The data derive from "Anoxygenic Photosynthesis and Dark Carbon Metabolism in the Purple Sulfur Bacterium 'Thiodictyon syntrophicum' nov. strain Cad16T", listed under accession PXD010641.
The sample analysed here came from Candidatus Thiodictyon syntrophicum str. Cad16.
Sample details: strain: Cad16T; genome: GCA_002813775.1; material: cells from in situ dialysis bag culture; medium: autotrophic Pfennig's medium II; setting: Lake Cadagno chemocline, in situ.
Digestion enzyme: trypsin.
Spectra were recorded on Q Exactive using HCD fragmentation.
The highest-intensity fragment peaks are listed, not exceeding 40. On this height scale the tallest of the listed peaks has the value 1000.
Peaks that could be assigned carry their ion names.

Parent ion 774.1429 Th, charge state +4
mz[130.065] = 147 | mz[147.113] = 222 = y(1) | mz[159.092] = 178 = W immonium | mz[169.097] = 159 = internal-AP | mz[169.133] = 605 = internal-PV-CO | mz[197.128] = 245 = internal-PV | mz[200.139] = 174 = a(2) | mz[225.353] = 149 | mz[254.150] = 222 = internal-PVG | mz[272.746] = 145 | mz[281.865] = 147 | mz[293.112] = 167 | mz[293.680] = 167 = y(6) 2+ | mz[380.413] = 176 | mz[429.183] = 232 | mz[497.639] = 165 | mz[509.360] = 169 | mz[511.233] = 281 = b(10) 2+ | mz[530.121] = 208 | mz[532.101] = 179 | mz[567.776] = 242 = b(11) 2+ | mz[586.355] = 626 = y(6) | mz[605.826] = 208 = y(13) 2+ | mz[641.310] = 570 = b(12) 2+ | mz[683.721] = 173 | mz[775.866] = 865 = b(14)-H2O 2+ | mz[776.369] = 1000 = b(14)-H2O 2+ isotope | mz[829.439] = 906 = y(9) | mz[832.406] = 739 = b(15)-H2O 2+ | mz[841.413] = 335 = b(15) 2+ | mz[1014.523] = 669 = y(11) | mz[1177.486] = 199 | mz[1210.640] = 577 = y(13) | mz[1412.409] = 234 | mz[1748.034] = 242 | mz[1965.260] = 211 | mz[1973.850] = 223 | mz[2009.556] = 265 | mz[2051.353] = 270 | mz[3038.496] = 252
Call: NLGGGHYNHALFWTLMAPVGQGGEPSAALK
Probability: 0.90
Modified residues: none; Elemental formula: C140H209N39O39S; Cleavages seen: 9 of 29; Protein: Superoxide dismutase (THSYN_20405, A0A2K8UBW3); Protein positions: 112-141; Protein's organism: Candidatus Thiodictyon; Observed mass: 3092.542 Da; Order taken from the database: N1-A10, W13-L15, M16-A17, P18-V19, G20-Q21, G22-E24, P25-L29